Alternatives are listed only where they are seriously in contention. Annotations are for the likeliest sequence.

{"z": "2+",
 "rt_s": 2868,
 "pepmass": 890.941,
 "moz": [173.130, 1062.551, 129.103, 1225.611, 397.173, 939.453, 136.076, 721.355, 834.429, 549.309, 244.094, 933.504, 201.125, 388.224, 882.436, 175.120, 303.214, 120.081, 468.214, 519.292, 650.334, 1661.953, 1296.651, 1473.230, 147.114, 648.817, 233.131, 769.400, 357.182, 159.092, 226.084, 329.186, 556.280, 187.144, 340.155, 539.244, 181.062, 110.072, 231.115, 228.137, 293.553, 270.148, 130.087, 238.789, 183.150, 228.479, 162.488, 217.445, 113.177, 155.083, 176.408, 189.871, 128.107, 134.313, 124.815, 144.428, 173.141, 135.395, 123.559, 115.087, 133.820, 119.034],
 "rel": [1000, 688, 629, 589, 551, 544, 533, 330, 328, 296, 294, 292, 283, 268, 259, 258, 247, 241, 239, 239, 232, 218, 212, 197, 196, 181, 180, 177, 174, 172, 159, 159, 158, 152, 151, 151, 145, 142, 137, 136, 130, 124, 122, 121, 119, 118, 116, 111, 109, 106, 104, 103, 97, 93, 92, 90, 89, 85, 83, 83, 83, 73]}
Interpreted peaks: 175.120 (y(1)), 303.214 (y(2)), 519.292 (y(4)), 721.355 (y(6)), 834.429 (y(7)), 933.504 (y(8)), 1062.551 (y(9)), 1225.611 (y(10)), 1296.651 (y(11)), 769.400 (y(14)^2), 244.094 (b(2)), 357.182 (b(3)), 556.280 (b(6)), 226.084 (b(2)-H2O), 340.155 (b(3)-NH3), 397.173 (b(4)-NH3), 468.214 (b(5)-NH3), 539.244 (b(6)-NH3), 329.186 (a(3)), 882.436 (precursor-NH3^2), 173.130 (internal LS-CO), 201.125 (internal LS), 136.076 (imm(Y))
Peptide: QDLGAAYEVLSDSEKR
Confidence: 0.99
Could also be: none
Cleavages seen: 11 of 15
Organism: Homo sapiens
Neutral mass: 1779.867 Da
Order not shown by the fragments: Q1-D2, G4-A5, S11-D12, S13-E14

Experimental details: The origin of the sample is Homo sapiens. The experiment used HCD for fragmentation.